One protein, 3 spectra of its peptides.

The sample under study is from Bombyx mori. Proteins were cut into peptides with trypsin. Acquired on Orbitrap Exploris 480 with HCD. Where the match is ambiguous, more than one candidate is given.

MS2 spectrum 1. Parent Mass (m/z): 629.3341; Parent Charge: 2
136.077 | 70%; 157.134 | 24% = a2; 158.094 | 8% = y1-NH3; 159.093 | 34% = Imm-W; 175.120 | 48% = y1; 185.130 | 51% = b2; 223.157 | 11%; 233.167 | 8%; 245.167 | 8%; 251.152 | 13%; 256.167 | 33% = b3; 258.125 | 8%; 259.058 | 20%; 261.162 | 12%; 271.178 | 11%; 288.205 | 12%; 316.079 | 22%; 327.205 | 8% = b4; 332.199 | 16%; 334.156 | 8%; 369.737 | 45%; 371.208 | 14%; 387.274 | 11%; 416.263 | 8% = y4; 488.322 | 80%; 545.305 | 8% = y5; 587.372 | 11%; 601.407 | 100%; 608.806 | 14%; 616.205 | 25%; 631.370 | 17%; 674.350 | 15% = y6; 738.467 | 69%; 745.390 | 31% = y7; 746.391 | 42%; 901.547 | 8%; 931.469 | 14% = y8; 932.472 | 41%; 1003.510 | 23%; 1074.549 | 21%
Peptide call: LAAAWAEEALGR - 98%

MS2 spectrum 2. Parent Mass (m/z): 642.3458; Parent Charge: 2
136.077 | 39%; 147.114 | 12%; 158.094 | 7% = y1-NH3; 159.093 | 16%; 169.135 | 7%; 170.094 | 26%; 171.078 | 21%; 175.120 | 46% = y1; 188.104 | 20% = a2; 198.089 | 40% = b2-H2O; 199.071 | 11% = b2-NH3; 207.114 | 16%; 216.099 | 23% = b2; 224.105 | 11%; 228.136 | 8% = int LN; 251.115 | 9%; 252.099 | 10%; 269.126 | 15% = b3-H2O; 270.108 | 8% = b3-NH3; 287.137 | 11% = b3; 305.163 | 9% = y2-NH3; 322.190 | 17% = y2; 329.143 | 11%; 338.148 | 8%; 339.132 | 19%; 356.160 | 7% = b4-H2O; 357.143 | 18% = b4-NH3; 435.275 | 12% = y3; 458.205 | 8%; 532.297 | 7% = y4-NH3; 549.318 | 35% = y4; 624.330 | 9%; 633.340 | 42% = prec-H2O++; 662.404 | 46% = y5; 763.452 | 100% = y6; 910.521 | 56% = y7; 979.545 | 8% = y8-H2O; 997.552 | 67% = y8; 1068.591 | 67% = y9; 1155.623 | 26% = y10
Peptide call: QSASFTLNLFR - 99%

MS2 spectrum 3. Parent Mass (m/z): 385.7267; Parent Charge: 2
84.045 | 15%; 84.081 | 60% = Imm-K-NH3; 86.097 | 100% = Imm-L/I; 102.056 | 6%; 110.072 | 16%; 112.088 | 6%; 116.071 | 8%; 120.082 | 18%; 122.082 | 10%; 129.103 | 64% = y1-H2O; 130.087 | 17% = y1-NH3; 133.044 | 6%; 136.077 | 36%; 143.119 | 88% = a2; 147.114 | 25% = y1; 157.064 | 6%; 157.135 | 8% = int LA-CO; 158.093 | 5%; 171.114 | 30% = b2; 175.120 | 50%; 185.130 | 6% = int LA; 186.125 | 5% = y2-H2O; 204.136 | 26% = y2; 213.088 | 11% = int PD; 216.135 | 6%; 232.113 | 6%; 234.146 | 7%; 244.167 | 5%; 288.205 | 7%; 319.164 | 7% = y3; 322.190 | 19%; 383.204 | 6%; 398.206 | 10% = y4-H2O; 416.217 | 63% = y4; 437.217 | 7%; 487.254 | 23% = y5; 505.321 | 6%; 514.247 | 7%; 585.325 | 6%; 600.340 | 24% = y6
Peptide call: AVLAPDGK - 99%

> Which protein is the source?
Very long-chain specific acyl-CoA dehydrogenase, mitochondrial (A0A8R2LU12).

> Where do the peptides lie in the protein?
QSASFTLNLFR (43-53), AVLAPDGK (205-212), LAAAWAEEALGR (573-584).

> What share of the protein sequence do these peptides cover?
covered=31; length=625 residues; coverage=5%